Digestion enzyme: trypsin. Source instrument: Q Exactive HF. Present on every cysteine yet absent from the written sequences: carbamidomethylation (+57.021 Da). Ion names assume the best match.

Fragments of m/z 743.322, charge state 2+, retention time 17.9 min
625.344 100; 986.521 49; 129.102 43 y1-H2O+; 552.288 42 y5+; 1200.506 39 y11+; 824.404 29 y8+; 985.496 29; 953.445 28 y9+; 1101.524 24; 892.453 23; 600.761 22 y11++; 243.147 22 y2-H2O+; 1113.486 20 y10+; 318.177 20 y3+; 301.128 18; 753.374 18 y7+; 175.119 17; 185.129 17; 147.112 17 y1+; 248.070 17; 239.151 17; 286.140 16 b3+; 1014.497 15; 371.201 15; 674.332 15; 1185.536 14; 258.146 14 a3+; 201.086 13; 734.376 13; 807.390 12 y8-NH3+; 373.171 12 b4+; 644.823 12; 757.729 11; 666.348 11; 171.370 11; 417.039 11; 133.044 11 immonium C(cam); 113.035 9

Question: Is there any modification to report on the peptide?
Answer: Nope.

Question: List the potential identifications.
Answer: DGISCEASNPHGNK [0.99]